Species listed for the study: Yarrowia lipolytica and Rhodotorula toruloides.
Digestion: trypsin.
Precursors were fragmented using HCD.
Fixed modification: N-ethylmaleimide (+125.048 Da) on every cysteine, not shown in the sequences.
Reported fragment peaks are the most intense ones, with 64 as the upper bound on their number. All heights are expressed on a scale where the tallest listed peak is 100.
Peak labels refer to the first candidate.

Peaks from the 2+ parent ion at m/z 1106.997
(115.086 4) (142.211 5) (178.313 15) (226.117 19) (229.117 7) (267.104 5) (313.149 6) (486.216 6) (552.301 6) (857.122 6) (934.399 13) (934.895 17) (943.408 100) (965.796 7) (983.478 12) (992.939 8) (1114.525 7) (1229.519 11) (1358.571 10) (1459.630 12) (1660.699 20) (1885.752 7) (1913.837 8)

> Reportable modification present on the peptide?
No, none.

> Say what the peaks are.
- y4, 552.301
- y8, 983.478
- y9, 1114.525
- y10, 1229.519
- y11, 1358.571
- y12, 1459.630
- y14, 1660.699
- y16++, 943.408
- y17++, 992.939
- b2, 229.117
- y16-H2O++, 934.399
- y16-NH3++, 934.895
- internal-PQ, 226.117
- internal-PQS, 313.149

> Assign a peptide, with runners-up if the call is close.
LDVPQSNTEDMNTSEYLEK (prob. 99%)

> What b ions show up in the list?
b2.

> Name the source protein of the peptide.
histone deacetylase (Rt10032_c18g5961, A0A511KQZ6, Rhodotorula toruloides), residues 360 to 378 (shared; other genes: 3).

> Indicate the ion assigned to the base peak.
m/z 943.408: y16++, the last 16 residues (PQSNTEDMNTSEYLEK), charge 2+.